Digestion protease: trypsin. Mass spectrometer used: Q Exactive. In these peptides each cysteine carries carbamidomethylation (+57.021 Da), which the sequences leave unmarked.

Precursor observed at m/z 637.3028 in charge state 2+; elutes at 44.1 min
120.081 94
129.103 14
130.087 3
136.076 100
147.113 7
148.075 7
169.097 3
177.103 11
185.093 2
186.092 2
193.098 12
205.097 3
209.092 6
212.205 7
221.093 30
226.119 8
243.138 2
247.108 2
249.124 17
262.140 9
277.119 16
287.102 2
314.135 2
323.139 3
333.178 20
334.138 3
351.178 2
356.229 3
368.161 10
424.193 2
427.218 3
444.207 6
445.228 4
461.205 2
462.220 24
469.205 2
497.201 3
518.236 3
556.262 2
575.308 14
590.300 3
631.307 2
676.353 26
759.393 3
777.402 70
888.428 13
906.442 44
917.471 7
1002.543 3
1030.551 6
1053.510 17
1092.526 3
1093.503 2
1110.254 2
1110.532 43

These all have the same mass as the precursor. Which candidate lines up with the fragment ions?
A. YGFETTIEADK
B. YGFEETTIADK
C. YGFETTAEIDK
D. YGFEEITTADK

Answer: A, YGFETTIEADK.

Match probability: 99%
Assigned peaks: immonium F = 120.081 | y1-H2O = 129.103 | y1-NH3 = 130.087 | immonium Y = 136.076 | y1 = 147.113 | int GF-CO = 177.103 | a2 = 193.098 | int GF = 205.097 | b2 = 221.093 | int FE-CO = 249.124 | y2 = 262.140 | int FE = 277.119 | y3 = 333.178 | int GFE = 334.138 | b3 = 368.161 | y4-H2O = 444.207 | int ETTI = 445.228 | y4 = 462.220 | a4 = 469.205 | b4 = 497.201 | y5 = 575.308 | y6 = 676.353 | y7-H2O = 759.393 | y7 = 777.402 | y8-H2O = 888.428 | y8 = 906.442 | y9 = 1053.510 | y10-H2O = 1092.526 | y10-NH3 = 1093.503 | y10 = 1110.532